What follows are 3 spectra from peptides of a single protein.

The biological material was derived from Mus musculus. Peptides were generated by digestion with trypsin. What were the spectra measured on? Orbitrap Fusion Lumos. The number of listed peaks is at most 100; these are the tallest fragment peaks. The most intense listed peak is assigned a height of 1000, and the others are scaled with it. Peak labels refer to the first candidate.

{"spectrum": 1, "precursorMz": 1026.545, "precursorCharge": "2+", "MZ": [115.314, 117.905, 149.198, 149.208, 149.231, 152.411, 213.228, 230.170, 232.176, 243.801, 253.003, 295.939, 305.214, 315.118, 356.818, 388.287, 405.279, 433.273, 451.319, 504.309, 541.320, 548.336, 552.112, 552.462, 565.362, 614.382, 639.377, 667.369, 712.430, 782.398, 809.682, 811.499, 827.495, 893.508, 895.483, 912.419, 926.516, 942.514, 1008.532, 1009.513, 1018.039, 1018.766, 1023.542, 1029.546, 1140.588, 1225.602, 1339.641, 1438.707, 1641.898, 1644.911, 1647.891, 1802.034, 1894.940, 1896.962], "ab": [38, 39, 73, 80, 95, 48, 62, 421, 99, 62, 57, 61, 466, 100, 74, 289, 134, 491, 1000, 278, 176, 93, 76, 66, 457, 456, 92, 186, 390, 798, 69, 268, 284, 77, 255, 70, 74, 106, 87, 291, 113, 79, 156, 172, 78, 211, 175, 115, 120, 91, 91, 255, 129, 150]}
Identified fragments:
* 451.319 = y1 +K(tmtpro)
* 614.382 = y2 +Y
* 827.495 = y4 +NV
* 942.514 = y5 +D
* 1029.546 = y6 +S
* 433.273 = b1 +(tmtpro)-Q
* 504.309 = b2 +A
* 667.369 = b3 +Y
* 782.398 = b4 +D
* 895.483 = b5 +L
* 1023.542 = b6 +Q
* 1225.602 = b8 +SD
* 1339.641 = b9 +N
* 1438.707 = b10 +V
* 1140.588 = y7-NH3
* 405.279 = a1
* 639.377 = a3
* 1018.039 = parent-NH3²⁺
* 305.214 = intact tag
Top candidate: (tmtpro)-QAYDLQSDNVYK(tmtpro) (firm)

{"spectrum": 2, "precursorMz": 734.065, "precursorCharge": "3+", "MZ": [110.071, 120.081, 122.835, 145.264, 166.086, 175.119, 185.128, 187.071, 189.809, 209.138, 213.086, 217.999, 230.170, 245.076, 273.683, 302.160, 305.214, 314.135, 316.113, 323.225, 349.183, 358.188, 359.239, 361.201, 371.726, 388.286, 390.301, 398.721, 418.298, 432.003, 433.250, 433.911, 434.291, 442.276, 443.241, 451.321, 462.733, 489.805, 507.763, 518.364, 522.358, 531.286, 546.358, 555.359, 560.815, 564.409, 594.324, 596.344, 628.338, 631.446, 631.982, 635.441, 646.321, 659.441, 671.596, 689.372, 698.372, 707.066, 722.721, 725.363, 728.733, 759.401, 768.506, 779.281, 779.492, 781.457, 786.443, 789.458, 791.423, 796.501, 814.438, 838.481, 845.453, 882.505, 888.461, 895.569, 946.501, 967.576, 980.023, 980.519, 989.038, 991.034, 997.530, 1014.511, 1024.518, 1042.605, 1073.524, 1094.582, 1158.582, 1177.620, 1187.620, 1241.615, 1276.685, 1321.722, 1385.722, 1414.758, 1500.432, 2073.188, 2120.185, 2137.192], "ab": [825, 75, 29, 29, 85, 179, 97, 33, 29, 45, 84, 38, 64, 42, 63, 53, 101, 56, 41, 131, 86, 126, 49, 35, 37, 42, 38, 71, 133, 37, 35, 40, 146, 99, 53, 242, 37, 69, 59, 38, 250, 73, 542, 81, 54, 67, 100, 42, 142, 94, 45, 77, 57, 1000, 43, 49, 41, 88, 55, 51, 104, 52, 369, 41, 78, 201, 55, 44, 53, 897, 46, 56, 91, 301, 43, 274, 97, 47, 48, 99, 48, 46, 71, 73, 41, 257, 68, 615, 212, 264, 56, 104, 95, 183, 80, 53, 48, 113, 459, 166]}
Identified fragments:
* 175.119 = y1 +R
* 359.239 = y3 +LA
* 845.453 = y7
* 946.501 = y8 +T
* 1158.582 = y10 +PD
* 418.298 = b1 +(tmtpro)-I
* 546.358 = b2 +Q
* 659.441 = b3 +I
* 796.501 = b4 +H
* 895.569 = b5 +V
* 1042.605 = b6 +M(ox)
* 791.423 = b11²⁺
* 442.276 = y4-CH4SO
* 555.359 = y5-CH4SO
* 781.457 = y7-CH4SO
* 882.505 = y8-CH4SO
* 997.530 = y9-CH4SO
* 1094.582 = y10-CH4SO
* 1241.615 = y11-CH4SO
* 390.301 = a1
* 518.364 = a2
* 631.446 = a3
* 768.506 = a4
* 314.135 = internal PDT
* 110.071 = H immonium
* 305.214 = intact tag
Top candidate: (tmtpro)-IQIHVM(ox)PDTPEIM(ox)LAR (firm)

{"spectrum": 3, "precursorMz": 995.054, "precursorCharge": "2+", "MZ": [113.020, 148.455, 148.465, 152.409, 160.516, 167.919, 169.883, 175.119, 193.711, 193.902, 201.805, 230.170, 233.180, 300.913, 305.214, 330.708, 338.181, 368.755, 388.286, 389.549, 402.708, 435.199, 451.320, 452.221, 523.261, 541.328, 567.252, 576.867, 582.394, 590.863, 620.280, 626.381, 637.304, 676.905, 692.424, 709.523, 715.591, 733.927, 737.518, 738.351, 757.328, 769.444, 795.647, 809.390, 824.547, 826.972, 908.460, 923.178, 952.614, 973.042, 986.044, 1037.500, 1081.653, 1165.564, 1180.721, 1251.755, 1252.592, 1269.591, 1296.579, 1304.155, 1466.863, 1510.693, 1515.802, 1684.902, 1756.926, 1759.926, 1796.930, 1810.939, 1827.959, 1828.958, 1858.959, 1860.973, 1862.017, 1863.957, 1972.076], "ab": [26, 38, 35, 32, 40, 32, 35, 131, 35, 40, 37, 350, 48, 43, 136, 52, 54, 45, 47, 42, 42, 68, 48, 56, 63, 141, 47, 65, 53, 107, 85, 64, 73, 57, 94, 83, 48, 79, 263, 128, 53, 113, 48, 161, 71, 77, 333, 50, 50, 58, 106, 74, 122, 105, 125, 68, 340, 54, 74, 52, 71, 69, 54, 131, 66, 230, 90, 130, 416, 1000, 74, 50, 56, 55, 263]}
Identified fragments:
* 175.119 = y1 +R
* 338.181 = y2 +Y
* 452.221 = y3 +N
* 523.261 = y4 +A
* 637.304 = y5 +N
* 738.351 = y6 +T
* 809.390 = y7 +A
* 908.460 = y8 +V
* 1037.500 = y9 +E
* 1165.564 = y10 +Q
* 1252.592 = y11 +S
* 737.518 = b1 +(tmtpro)-K(tmtpro)
* 824.547 = b2 +S
* 952.614 = b3 +Q
* 1081.653 = b4 +E
* 1180.721 = b5 +V
* 1251.755 = b6 +A
* 626.381 = b6²⁺
* 676.905 = b7²⁺ +T
* 733.927 = b8²⁺ +N
* 769.444 = b9²⁺ +A
* 435.199 = y3-NH3
* 620.280 = y5-NH3
* 709.523 = a1
* 986.044 = parent-H2O²⁺
* 305.214 = intact tag
Top candidate: (tmtpro)-K(tmtpro)SQEVATNANYR (firm)

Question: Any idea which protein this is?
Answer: Nebulin (Neb, A0A571BF58).